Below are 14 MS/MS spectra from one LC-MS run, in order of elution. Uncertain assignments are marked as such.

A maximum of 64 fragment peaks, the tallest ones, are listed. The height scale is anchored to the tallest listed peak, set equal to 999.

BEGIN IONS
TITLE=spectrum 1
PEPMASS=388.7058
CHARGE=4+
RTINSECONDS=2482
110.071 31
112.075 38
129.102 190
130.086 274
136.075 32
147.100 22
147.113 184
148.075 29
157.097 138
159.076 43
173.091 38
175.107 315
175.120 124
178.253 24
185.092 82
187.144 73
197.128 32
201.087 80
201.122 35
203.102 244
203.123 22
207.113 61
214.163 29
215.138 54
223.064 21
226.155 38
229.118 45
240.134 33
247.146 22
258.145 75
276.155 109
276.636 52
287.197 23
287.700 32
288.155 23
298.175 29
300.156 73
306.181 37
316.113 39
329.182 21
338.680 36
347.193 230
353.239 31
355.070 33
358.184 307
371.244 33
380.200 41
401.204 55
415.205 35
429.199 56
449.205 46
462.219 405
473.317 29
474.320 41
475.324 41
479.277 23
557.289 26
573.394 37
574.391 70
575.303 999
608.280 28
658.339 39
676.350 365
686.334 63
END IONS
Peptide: KIQYNLDTIDAEK with an M+1 precursor
How sure: moderate
Other contenders: KIQYN(deam)LDTIDAEK (very weak)
The extra dalton could be deamidation or an isotope peak.
Interpreted peaks under the best match: 575.303 is y5; 462.219 is y4; 676.350 is y6; 130.086 is y1-17; 347.193 is y3; 129.102 is y1-18; 147.113 is y1; 276.155 is y2; 201.087 is int AE; 258.145 is y2-18; 300.156 is int IDA; 187.144 is int TI-28; 429.199 is int IDAE; 401.204 is int TIDA; 215.138 is int TI; 229.118 is int LD; 316.113 is int DAE; 658.339 is y6-18; 173.091 is int AE-28; 338.680 is y6^2; 201.122 is int LD-28; 136.075 is immonium Y; 197.128 is int TI-18; 557.289 is y5-18; 288.155 is y5^2; 329.182 is y3-18

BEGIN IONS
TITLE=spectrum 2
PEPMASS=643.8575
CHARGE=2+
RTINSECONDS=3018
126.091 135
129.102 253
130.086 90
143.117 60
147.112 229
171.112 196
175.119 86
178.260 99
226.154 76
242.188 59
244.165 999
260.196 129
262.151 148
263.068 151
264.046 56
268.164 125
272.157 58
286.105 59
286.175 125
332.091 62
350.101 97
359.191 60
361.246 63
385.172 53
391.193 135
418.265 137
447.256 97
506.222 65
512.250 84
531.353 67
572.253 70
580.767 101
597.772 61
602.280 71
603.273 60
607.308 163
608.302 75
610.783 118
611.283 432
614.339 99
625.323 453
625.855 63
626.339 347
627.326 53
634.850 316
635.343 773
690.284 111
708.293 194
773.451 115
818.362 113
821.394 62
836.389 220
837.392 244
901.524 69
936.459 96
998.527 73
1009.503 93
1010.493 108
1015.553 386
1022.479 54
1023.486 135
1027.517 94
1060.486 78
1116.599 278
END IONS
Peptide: (ac)-KTNQQNLGTIK
How sure: strong
Chemical formula: C54H95N17O19 | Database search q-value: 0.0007 | Order taken from the database: N3-Q4, Q5-N6
Interpreted peaks: 244.165 is a2; 635.343 is p-17^2; 1015.553 is y9; 634.850 is p-18^2; 1116.599 is y10; 129.102 is y1-18; 147.112 is y1; 171.112 is b1; 418.265 is y4; 260.196 is y2; 773.451 is y7; 1010.493 is b9-17; 1027.517 is b9; 1009.503 is b9-18; 130.086 is y1-17; 998.527 is y9-17; 531.353 is y5; 361.246 is y3; 143.117 is a1; 242.188 is y2-18; 272.157 is b2

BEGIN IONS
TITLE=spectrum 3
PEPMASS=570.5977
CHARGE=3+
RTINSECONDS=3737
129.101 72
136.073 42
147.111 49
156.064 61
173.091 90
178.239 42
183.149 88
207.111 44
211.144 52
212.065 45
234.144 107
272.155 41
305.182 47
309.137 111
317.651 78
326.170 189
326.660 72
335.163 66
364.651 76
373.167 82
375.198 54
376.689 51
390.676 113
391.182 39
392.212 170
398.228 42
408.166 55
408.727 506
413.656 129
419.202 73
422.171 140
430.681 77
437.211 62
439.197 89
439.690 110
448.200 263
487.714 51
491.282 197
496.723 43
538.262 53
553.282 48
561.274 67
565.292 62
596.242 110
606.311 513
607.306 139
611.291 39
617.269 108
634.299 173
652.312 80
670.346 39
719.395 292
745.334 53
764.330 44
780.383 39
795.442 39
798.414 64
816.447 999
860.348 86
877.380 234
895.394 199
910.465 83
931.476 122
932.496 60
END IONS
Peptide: TEGELSQ(deam)DLDTSPTSK with an M+1 precursor
How sure: very weak
Other contenders: EDNTGINTDTKEASSK (very weak)
Interpreted peaks under the best match: 617.269 is b6; 234.144 is y2; 129.101 is y1-18; 147.111 is y1

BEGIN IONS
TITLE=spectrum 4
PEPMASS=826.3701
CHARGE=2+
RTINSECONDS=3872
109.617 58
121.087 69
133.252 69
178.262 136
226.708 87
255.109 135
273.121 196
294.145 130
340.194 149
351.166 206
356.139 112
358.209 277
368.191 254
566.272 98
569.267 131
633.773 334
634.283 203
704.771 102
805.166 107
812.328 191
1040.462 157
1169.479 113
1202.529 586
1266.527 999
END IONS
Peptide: GAGSLPEEVNETC[+71.0371]M[+15.9949]K
How sure: strong
Interpreted peaks: 1266.527 is y10; 1202.529 is y10-64; 633.773 is y10^2; 368.191 is b5-18; 634.283 is y5-64; 273.121 is b4; 812.328 is y6; 255.109 is b4-18; 294.145 is y2; 1169.479 is y9

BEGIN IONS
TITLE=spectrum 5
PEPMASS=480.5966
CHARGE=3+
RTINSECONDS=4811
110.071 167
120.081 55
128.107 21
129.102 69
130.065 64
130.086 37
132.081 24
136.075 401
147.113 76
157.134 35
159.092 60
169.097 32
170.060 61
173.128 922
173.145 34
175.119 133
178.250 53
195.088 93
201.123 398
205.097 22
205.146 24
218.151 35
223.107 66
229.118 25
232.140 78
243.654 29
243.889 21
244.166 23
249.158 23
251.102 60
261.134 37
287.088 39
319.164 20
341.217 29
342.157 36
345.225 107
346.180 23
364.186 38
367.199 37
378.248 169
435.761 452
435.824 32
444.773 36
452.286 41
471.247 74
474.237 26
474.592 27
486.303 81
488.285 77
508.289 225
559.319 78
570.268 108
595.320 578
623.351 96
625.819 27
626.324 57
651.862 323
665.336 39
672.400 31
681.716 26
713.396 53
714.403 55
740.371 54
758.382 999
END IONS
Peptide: HGFLDDRLPLTR
How sure: very strong
Chemical formula: C64H102N20O18 | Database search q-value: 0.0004 | Order taken from the database: L4-D5, R7-L8, P9-T11
Interpreted peaks: 435.761 is y7^2; 651.862 is y11^2; 378.248 is y6^2; 110.071 is immonium H; 175.119 is y1; 570.268 is b5; 623.351 is y10^2; 195.088 is b2; 486.303 is y4; 120.081 is immonium F; 342.157 is b3; 243.654 is y4^2; 474.592 is p-18^3

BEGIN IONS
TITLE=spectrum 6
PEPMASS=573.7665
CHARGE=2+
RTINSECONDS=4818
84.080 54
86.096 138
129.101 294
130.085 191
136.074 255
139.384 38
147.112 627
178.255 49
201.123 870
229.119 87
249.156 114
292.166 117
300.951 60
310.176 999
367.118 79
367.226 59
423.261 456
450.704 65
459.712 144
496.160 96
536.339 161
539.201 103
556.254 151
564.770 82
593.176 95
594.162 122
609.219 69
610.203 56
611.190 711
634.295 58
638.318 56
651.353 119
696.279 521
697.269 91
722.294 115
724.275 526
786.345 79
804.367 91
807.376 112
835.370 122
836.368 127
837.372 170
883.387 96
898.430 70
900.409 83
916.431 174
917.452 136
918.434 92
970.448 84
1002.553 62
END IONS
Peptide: DINEDILYK and an aluminium ion in place of three protons (+23.958 Da), position not fixed by the fragments
How sure: strong
Interpreted peaks: 310.176 is y2; 201.123 is a2; 611.190 is b5; 147.112 is y1; 724.275 is b6; 696.279 is a6; 423.261 is y3; 129.101 is y1-18; 136.074 is immonium Y; 130.085 is y1-17; 837.372 is b7; 536.339 is y4; 459.712 is y7^2; 86.096 is immonium L/I; 594.162 is b5-17; 292.166 is y2-18; 496.160 is b4; 593.176 is b5-18; 804.367 is y6; 229.119 is b2; 900.409 is y7-18; 564.770 is p-18^2; 450.704 is y7-18^2; 84.080 is immonium K-17

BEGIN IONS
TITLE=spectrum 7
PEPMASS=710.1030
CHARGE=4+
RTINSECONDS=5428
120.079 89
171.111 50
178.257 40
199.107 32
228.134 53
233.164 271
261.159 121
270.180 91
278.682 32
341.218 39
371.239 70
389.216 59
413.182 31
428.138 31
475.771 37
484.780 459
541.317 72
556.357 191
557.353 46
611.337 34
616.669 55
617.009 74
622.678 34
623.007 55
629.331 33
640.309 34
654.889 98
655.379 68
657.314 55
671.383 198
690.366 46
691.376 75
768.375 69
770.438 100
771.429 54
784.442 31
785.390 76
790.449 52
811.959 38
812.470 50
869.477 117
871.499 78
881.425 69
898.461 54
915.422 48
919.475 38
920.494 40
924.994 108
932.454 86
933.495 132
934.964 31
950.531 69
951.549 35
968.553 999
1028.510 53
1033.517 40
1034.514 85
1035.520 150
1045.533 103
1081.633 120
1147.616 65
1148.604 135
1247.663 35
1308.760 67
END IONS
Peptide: NEDNDEVSDKFKGIVLDEVTEVSVR with an M+1 precursor
How sure: very weak
Interpreted peaks: 120.079 is immonium F; 1034.514 is y9 iso1; 771.429 is y7-18; 690.366 is y6; 1033.517 is y9; 640.309 is b17^3

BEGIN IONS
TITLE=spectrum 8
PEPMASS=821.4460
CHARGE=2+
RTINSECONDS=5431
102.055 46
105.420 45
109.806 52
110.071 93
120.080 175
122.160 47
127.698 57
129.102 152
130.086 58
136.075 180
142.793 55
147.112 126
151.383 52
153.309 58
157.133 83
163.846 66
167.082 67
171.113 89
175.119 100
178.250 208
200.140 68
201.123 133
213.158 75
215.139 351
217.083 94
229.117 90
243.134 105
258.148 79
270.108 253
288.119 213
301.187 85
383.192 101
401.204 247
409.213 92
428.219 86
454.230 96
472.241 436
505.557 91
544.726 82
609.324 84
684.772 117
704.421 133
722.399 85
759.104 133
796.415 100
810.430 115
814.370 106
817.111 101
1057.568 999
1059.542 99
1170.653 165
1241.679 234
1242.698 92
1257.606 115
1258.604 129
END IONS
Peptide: (ac)-SSAIAIPTHLYGLEK
How sure: moderate
Interpreted peaks: 1057.568 is y9; 472.241 is b5; 215.139 is int LE-28; 270.108 is b3-18; 401.204 is b4; 1241.679 is y11; 288.119 is b3; 136.075 is immonium Y; 1170.653 is y10; 129.102 is y1-18; 147.112 is y1; 243.134 is int LE; 383.192 is b4-18; 454.230 is b5-18; 217.083 is b2; 110.071 is immonium H; 171.113 is int GL; 609.324 is y5; 258.148 is y2-18; 130.086 is y1-17; 102.055 is a1

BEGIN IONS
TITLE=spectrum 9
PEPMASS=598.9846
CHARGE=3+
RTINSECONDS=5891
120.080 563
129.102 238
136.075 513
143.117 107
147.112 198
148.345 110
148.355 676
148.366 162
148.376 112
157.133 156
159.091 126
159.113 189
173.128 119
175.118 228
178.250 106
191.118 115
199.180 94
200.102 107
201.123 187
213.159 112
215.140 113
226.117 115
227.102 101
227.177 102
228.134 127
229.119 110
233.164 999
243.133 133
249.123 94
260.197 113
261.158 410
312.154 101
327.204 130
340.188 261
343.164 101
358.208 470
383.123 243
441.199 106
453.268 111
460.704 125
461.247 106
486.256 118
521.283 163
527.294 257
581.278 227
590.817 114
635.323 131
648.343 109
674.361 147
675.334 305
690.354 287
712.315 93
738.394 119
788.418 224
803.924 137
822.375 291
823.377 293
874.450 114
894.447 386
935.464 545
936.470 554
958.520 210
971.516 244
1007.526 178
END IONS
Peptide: (ac)-RVTQYFGLLNEDLGK
How sure: moderate
Interpreted peaks: 120.080 is immonium F; 136.075 is immonium Y; 894.447 is b7; 675.334 is y6; 690.354 is b5; 527.294 is b4; 129.102 is y1-18; 788.418 is y7; 958.520 is y9; 147.112 is y1; 159.113 is y3^2; 1007.526 is b8; 191.118 is b3-18^2

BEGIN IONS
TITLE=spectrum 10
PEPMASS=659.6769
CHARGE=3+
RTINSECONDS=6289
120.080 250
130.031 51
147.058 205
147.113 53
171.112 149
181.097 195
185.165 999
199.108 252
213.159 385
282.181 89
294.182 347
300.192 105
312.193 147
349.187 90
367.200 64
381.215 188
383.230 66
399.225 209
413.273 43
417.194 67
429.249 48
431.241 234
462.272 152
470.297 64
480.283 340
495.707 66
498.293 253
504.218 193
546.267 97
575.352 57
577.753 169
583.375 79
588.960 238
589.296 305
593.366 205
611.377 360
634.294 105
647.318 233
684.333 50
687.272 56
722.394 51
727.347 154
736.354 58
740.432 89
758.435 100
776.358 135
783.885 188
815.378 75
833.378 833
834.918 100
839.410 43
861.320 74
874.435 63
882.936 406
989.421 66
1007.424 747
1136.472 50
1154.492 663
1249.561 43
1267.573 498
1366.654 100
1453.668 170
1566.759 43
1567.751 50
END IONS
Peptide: VLPTLSVLFC[+71.0371]GETDHFK
How sure: weak
Interpreted peaks: 185.165 is a2; 833.378 is y7; 1007.424 is y8; 1154.492 is y9; 1267.573 is y10; 882.936 is y15^2; 213.159 is b2; 611.377 is b6; 294.182 is y2; 589.296 is y15^3 iso1; 498.293 is int PTLSV; 199.108 is int PT; 120.080 is immonium F; 588.960 is y15^3; 431.241 is y3; 647.318 is y5; 399.225 is int PTLS; 593.366 is b6-18; 181.097 is int PT-18; 504.218 is y8^2; 783.885 is y13^2; 1453.668 is y12; 577.753 is y9^2; 727.347 is y12^2; 171.112 is int PT-28; 312.193 is int LPT; 776.358 is y6; 300.192 is int LSV; 634.294 is y10^2; 1366.654 is y11; 546.267 is y4; 282.181 is int LSV-18; 815.378 is y7-18; 417.194 is y7^2; 989.421 is y8-18; 495.707 is y8-17^2; 874.435 is y15-17^2; 147.113 is y1; 1136.472 is y9-18; 1567.751 is y13 iso1; 1249.561 is y10-18; 1566.759 is y13

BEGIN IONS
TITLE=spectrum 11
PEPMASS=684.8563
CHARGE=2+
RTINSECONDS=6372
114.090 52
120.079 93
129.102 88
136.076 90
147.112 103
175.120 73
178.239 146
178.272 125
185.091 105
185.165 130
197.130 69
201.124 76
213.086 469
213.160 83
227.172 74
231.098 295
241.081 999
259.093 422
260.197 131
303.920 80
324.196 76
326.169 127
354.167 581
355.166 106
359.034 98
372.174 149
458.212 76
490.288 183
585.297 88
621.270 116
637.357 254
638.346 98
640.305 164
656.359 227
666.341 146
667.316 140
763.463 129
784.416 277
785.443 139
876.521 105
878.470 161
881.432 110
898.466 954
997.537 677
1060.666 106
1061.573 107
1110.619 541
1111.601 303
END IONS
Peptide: (ac)-SELVNFFTELK
How sure: moderate
Interpreted peaks: 241.081 is b2-18; 898.466 is y7; 997.537 is y8; 354.167 is b3-18; 1110.619 is y9; 259.093 is b2; 231.098 is a2; 784.416 is y6; 637.357 is y5; 490.288 is y4; 372.174 is b3; 260.197 is y2; 185.165 is int LV-28; 881.432 is y7-17; 147.112 is y1; 120.079 is immonium F; 129.102 is y1-18; 213.160 is int LV

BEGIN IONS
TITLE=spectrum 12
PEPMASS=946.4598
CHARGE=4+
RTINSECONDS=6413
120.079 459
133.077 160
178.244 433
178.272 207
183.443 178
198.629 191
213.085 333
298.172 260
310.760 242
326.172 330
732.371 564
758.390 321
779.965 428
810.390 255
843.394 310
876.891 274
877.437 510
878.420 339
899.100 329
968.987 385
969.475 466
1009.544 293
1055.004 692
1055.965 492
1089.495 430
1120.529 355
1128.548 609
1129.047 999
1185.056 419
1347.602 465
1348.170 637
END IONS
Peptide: FASAGYM(ox)VFVPDILFGDAISSDKPIDRDAW(diox)FQR
How sure: very weak
Interpreted peaks: 1129.047 is y19^2 iso1; 1055.004 is y18^2; 1128.548 is y19^2; 732.371 is y11^2; 120.079 is immonium F; 1089.495 is b10; 1185.056 is y20^2; 968.987 is y16^2; 326.172 is int PDI

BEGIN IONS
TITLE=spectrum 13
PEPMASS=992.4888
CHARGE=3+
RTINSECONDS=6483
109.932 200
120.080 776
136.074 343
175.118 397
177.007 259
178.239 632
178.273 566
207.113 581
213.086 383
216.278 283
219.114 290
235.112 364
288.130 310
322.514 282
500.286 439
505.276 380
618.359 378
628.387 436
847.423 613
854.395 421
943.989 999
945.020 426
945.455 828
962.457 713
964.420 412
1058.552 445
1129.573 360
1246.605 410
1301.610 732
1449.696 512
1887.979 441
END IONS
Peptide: FASAGYM(ox)VFVPDILFGDAIS(fo)SDKPIDR
How sure: very weak
Other contenders: FASAGYM(ox)VFVPDILFGDAISS(fo)DKPIDR (very weak)
The fragments leave the site open.
Interpreted peaks under the best match: 943.989 is y17^2; 945.455 is y8; 120.080 is immonium F; 1301.610 is b12; 1058.552 is y9; 500.286 is y4; 628.387 is y5; 175.118 is y1; 213.086 is int PD; 1129.573 is y10; 136.074 is immonium Y; 288.130 is b3-18; 219.114 is b2

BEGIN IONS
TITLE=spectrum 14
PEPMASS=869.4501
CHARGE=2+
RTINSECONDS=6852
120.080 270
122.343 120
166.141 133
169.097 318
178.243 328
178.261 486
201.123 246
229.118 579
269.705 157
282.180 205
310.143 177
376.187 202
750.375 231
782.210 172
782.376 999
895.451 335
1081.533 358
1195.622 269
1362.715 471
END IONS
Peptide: DLFPALWIPDLFM(diox)K
How sure: weak
Interpreted peaks: 782.376 is y6; 229.118 is b2; 1362.715 is y11; 1081.533 is y8; 895.451 is y7; 169.097 is int PA; 120.080 is immonium F; 201.123 is a2; 282.180 is int PAL; 376.187 is b3; 310.143 is y2

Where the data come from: Yeast (Saccharomyces cerevisiae) strains expressing HA-tagged Tom40 or a Tom40-18 variant were compared with a pdr5-deletion strain carrying the empty p426-ADH vector, four replicates each. The design likely probes proteins associated with the mitochondrial outer membrane translocase Tom40. Protein digestion was performed with trypsin. Precursors were fragmented using HCD.